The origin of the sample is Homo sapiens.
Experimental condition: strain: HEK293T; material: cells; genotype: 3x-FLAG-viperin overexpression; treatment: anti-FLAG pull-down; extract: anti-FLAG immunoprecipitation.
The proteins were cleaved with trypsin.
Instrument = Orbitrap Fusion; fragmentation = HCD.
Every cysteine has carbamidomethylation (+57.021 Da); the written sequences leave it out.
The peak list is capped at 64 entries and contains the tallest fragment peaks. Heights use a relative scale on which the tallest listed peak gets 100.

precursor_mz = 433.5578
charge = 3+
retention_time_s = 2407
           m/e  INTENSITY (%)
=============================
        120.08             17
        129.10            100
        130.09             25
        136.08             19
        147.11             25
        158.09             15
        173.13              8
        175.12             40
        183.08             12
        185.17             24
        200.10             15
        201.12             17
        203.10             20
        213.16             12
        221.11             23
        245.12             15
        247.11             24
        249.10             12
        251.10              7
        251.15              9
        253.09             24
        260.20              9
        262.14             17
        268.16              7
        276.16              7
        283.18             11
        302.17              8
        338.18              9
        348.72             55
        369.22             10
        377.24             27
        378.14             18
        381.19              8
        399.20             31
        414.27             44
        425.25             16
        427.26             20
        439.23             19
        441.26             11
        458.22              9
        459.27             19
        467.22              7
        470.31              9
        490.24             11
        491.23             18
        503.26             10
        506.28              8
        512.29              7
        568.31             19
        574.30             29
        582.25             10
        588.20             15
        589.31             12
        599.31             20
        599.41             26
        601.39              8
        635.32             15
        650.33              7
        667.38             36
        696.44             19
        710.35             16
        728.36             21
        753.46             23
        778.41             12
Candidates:
  VKDDIESLHDK, probability 0.99
Mods: none; Formula: C55H91N15O21; Precursor error: +0.1 ppm; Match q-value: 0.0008; Precursor neutral mass: 1297.652 Da
Identified fragments: 147.11 (y1), 262.14 (y2), 399.20 (y3), 200.10 (y3++), 512.29 (y4), 599.31 (y5), 728.36 (y6), 458.22 (b4), 129.10 (y1-H2O), 130.09 (y1-NH3), 381.19 (y3-H2O), 710.35 (y6-H2O)